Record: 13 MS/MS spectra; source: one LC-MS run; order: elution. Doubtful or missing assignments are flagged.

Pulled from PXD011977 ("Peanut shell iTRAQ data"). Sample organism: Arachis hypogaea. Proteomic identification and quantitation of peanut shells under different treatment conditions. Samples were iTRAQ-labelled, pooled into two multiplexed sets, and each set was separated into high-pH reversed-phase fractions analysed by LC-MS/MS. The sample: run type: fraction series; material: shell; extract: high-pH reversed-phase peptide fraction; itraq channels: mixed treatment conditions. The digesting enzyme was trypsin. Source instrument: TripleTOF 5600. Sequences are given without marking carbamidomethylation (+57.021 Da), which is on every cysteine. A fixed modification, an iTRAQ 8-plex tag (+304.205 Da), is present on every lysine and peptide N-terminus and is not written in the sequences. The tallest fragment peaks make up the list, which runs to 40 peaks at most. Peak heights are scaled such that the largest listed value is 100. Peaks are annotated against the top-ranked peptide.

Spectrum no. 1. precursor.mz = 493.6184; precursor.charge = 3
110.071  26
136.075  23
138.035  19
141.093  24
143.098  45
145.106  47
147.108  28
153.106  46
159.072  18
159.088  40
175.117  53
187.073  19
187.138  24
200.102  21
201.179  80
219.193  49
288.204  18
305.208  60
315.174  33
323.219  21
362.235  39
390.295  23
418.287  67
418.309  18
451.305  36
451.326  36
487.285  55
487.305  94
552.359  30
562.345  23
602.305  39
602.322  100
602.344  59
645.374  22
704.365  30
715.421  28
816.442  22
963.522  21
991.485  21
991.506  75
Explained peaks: 175.117 (y1) | 288.204 (y2) | 305.208 (cleaved tag) | 390.295 (a1) | 418.287 (b1) | 487.305 (y4) | 562.345 (b3) | 602.322 (y5) | 645.374 (b4-H2O) | 715.421 (y6) | 816.442 (y7)
Peptide: ISGTTIDAQLR (99%)
Molecular formula: C56[13C]7H111N18[15N]O21 | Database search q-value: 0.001 | Protein match: Formate dehydrogenase, mitochondrial (Ahy_A05g022553, A0A444Z225)

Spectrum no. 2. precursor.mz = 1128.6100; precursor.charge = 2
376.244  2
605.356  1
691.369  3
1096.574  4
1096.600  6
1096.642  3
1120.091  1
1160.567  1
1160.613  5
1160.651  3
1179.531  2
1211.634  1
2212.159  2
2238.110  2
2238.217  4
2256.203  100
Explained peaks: 691.369 (b3) | 1096.600 (y10) | 1120.091 (prec-NH3^2) | 1160.613 (b7) | 1211.634 (y11) | 2256.203 (prec)
Peptide: RDDQILN[+0.9840]VLVTYTASSR (60%); other (40%)

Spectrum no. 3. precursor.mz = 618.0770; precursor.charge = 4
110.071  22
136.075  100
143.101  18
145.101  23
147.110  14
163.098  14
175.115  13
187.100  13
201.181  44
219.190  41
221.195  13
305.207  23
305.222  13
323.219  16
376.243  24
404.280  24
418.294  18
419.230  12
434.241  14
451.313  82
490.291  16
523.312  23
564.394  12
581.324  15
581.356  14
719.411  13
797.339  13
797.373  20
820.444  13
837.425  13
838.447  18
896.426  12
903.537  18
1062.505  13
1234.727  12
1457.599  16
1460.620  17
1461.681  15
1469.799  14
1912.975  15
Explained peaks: 136.075 (imm. Y) | 305.207 (cleaved tag) | 376.243 (b1) | 451.313 (y1) | 523.312 (b2) | 564.394 (y2) | 820.444 (b5-H2O) | 838.447 (b5)
Peptide: AFVSEYAVTGSDAGTGSLK selected as M+1 (80%); other (20%)

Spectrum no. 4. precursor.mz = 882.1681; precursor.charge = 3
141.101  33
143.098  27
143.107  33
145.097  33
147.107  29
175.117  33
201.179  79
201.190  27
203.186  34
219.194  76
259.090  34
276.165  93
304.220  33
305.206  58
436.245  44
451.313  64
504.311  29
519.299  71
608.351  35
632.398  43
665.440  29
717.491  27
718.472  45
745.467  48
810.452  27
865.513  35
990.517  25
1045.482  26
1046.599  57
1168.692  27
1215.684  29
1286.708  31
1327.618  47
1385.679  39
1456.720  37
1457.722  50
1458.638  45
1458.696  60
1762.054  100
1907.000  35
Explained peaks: 451.313 (y1) | 519.299 (b2) | 632.398 (b3) | 665.440 (y3) | 718.472 (y4-H2O) | 745.467 (b4) | 865.513 (y5) | 1215.684 (b8) | 1286.708 (b9)
Peptide: VDLIQENVAINQHEAITK selected as M+1 (70%); VDLIQENVAIN[+0.9840]QHEAITK (15%); other (15%)
A deamidated peptide is hard to tell from a heavier isotope of the unmodified one.
Protein match: protein-synthesizing GTPase (Ahy_A03g010985, A0A445DP66)

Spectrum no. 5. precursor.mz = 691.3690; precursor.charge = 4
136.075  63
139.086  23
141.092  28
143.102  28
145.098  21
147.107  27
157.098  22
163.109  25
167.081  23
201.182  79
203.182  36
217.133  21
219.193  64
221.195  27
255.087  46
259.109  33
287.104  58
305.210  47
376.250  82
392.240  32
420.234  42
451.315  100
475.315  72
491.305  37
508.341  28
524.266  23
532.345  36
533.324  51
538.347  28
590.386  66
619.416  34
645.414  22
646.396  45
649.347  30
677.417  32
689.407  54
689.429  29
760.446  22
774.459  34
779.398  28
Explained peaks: 305.210 (cleaved tag) | 376.250 (b1) | 451.315 (y1) | 475.315 (b2) | 491.305 (y2-NH3) | 508.341 (y2) | 689.407 (b4) | 760.446 (b5)
Peptide: AVVDAPSGDEPIGLDMLHMGK selected as M+2 (85%); other (15%)
Molecular formula: C106[13C]14H198N30[15N]2O37S2 | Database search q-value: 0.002

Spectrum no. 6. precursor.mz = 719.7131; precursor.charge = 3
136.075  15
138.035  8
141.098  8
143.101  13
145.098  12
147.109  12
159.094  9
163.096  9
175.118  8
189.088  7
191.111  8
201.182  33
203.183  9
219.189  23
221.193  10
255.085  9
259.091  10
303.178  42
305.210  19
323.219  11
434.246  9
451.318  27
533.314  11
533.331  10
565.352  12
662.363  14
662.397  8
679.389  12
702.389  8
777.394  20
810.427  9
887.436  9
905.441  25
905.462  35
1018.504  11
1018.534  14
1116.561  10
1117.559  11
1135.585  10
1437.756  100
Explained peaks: 305.210 (cleaved tag) | 451.318 (y1) | 533.331 (b2) | 565.352 (y2) | 662.363 (b3) | 777.394 (b4) | 887.436 (b5-H2O) | 905.462 (b5) | 1018.534 (b6)
Peptide: EVEDQLQSLMN[+0.9840]NK (50%); EVEDQLQ[+0.9840]SLMNNK (20%); EVEDQLQSLMNNK selected as M+1 (15%); EVEDQLQSLMNN[+0.9840]K (10%)
A deamidated peptide is hard to tell from a heavier isotope of the unmodified one.

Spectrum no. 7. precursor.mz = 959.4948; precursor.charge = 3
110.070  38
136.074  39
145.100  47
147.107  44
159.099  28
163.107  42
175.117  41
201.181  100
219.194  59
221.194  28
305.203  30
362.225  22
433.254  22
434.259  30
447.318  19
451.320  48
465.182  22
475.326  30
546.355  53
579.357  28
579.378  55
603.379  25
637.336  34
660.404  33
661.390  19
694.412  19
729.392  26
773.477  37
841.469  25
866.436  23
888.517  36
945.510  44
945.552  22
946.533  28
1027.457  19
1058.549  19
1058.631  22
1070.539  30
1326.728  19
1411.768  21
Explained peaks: 447.318 (a2) | 451.320 (y1) | 475.326 (b2) | 546.355 (b3) | 579.378 (y3) | 603.379 (b4) | 660.404 (b5) | 694.412 (y4) | 773.477 (b6) | 841.469 (y5) | 888.517 (b7) | 1058.631 (b9) | 1070.539 (y8)
Peptide: GLAGGLN[+0.9840]GLNTSSMIDGGDFDGAK (90%)
Molecular formula: C108[13C]14H198N32[15N]2O43S

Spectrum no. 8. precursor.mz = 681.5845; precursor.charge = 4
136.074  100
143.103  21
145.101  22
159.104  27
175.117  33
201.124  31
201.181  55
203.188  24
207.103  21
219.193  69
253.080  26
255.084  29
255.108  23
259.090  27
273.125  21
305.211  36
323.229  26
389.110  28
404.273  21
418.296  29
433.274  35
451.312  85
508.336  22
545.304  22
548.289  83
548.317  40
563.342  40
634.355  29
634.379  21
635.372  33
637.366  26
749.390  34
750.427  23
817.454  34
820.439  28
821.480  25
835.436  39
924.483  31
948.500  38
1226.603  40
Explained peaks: 136.074 (imm. Y) | 175.117 (y1) | 305.211 (cleaved tag) | 433.274 (b1) | 548.289 (b2) | 563.342 (y5) | 634.379 (y6) | 749.390 (y7) | 817.454 (b5-H2O) | 820.439 (y8) | 835.436 (b5) | 948.500 (y9) | 1226.603 (y11)
Peptide: QDISSFESGQIYDQADAAGFIR selected as M+1 (85%); other (15%)
Molecular formula: C112[13C]7H180N31[15N]O41 | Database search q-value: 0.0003

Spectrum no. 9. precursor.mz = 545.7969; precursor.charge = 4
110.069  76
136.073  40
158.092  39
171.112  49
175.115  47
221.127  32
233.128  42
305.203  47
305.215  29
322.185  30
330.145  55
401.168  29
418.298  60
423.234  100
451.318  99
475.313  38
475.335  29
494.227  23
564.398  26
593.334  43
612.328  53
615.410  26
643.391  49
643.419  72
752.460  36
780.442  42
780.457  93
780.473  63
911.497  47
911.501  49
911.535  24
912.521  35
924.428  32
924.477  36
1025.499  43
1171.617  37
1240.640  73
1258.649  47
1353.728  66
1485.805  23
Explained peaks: 136.073 (imm. Y) | 305.215 (cleaved tag) | 451.318 (y1) | 564.398 (y2) | 612.328 (b3) | 1353.728 (y9)
Peptide: SGYITMEELESALK selected as M+1 (50%); other (50%)

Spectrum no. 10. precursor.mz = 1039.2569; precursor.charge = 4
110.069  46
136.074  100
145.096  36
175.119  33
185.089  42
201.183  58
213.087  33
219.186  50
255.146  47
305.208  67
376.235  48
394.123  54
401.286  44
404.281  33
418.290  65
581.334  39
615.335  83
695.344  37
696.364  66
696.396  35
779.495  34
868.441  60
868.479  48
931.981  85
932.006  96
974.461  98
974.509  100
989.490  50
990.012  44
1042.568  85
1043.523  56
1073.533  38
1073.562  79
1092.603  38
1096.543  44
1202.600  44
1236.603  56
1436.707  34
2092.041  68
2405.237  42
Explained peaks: 136.074 (imm. Y) | 175.119 (y1) | 255.146 (y2-NH3) | 305.208 (cleaved tag) | 394.123 (internal-DYD) | 418.290 (b1) | 695.344 (y5) | 696.396 (b3) | 931.981 (y17^2) | 974.461 (b5) | 989.490 (y18^2) | 1073.533 (b6) | 1096.543 (y20^2) | 1202.600 (y22^2) | 1236.603 (b7)
Peptide: IYDYDVYNDLGNPDVDN[+0.9840]SLARPILGGSSEYPYPR selected as M+1 (75%); IYDYDVYNDLGN[+0.9840]PDVDN[+0.9840]SLARPILGGSSEYPYPR (10%); other (15%)

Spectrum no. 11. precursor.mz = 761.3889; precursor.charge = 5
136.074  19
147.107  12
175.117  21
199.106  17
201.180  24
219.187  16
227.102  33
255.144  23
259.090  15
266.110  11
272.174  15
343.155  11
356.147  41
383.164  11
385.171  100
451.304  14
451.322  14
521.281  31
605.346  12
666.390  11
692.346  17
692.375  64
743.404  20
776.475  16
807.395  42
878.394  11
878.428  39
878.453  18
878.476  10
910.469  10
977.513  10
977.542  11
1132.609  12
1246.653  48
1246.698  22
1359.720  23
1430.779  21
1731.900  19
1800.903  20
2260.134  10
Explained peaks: 136.074 (imm. Y) | 175.117 (y1) | 199.106 (internal-PE-CO) | 227.102 (internal-PE) | 255.144 (y2-NH3) | 259.090 (internal-EE) | 272.174 (y2) | 521.281 (b2) | 605.346 (y5) | 692.375 (y6) | 807.395 (y7) | 878.428 (y8) | 977.513 (y9) | 1132.609 (b8) | 1246.653 (b9) | 1359.720 (b10) | 1430.779 (b11) | 1800.903 (b15-NH3)
Peptide: TDSRPSIANLAGENSVIDNLPEEVVAN[+0.9840]SYGLPR (90%)
Molecular formula: C156[13C]7H264N45[15N]O58 | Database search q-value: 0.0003

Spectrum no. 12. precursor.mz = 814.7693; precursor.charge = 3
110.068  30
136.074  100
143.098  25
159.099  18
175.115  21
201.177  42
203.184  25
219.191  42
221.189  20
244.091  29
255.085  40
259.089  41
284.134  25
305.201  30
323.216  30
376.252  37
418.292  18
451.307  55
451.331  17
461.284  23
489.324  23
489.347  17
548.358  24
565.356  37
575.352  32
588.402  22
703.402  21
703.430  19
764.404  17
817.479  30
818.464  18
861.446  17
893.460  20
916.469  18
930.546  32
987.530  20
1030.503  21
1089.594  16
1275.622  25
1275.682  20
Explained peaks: 376.252 (b1) | 489.324 (b2) | 565.356 (y2) | 588.402 (b3) | 703.430 (b4) | 817.479 (b6) | 861.446 (y13-NH3^2) | 930.546 (b7) | 1275.682 (b10)
Peptide: ALVDGGITEDIMN[+0.9840]ELNK selected as M+1 (75%); ALVDGGITEDIMNELNK selected as M+2 (15%)
A deamidated peptide is hard to tell from a heavier isotope of the unmodified one.

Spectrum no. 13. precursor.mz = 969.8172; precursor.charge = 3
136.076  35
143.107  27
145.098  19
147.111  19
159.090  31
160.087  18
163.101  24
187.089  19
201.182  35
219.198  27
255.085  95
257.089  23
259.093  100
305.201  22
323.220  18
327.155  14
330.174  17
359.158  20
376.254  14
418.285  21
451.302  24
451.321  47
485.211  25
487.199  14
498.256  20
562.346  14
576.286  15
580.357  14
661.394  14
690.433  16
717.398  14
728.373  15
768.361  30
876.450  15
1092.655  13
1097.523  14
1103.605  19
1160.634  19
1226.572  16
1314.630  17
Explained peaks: 136.076 (imm. Y) | 159.090 (imm. W) | 661.394 (y5) | 768.361 (b4) | 876.450 (y7-NH3) | 1314.630 (b9)
Peptide: TCSDIVGNYWTDSPLTMLPIYR selected as M+1 (60%); other (40%)